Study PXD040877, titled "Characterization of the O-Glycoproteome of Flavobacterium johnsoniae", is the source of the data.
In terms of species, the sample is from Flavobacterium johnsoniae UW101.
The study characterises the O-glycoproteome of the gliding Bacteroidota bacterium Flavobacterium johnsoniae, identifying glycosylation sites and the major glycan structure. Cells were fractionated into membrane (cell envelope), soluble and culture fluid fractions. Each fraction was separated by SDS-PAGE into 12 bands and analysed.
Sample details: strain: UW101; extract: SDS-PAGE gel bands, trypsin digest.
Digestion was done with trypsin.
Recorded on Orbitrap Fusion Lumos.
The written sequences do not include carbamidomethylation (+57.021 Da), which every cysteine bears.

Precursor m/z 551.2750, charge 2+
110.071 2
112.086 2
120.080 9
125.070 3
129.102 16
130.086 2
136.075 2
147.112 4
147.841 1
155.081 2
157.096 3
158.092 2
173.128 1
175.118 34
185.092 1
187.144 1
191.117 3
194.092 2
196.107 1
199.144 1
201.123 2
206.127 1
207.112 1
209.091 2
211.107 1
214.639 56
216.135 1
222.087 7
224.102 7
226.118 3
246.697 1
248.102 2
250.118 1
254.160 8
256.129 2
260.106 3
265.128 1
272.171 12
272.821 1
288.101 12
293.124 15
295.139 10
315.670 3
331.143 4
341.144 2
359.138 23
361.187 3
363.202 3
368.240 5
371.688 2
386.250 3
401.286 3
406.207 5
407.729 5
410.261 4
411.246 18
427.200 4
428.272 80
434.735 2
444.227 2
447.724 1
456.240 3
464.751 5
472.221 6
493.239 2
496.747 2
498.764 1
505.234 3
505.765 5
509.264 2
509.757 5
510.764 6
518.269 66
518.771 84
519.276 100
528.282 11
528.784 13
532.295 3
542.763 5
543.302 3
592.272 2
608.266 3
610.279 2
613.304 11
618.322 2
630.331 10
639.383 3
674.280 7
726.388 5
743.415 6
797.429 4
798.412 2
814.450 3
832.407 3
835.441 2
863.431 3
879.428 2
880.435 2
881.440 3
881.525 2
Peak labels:
y(1) 175.118
y(3) 428.272
y(4) 543.302
y(5) 630.331
y(5)^2 315.670
y(6) 743.415
y(7) 814.450
y(7)^2 407.729
y(8)^2 464.751
b(2) 288.101
b(3) 359.138
b(4) 472.221
b(6) 674.280
y(1)-NH3 158.092
y(3)-H2O 410.261
y(3)-NH3 411.246
y(5)-NH3 613.304
y(6)-NH3 726.388
y(6)-H2O^2 363.202
y(7)-NH3 797.429
y(8)-NH3^2 456.240
a(2) 260.106
a(3) 331.143
a(4) 444.227
precursor-NH3^2 542.763
imm R-NH3 112.086
Likeliest peptide: (ac)-MNALSDPRR [high, 85%]; alternatively anything else [very low, 15%]
Mods: acetylation on the N-terminus | Formula: C44H76N16O15S | Cleavages seen: 7 of 8 | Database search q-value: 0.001 | From protein: RagB/SusD domain protein (Fjoh_0404, A5FMX2) | Taxon: Flavobacterium johnsoniae | Residues whose order the peaks leave open: P7-R8